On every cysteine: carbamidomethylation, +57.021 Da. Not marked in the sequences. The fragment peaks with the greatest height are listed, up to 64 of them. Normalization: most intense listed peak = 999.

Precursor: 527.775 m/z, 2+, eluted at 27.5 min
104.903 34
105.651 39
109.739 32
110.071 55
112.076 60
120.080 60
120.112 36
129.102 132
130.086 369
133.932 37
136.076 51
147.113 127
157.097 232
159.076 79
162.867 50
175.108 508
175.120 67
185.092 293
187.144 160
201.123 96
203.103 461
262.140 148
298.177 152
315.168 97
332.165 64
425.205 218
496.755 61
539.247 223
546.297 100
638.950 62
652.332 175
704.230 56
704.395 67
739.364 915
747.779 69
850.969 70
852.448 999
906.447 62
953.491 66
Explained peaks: y1 +K 147.11, y2 +D 262.14, y3 +Y 425.21, y4 +N 539.25, y5 +L 652.33, y6 +S 739.36, y7 +L 852.45, y8 +T 953.49, b2 +TT 203.10, y1-H2O 129.10, y1-NH3 130.09, b2-H2O 185.09, b3-H2O 298.18, a2 175.11, int LS 201.12, int SLN 315.17, Imm-Y 136.08
Top hit: TTLSLNYDK, 0.99
Formula: C46H75N11O17; Bonds covered: 8 of 8; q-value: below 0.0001; Organism: Flavobacterium johnsoniae; Order taken from the database: none

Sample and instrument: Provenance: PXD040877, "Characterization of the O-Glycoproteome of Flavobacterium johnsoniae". The material is from Flavobacterium johnsoniae UW101. The sample: strain: UW101; extract: SDS-PAGE gel bands, trypsin digest. The peptides come from proteins digested with trypsin. Data were collected on Orbitrap Fusion Lumos.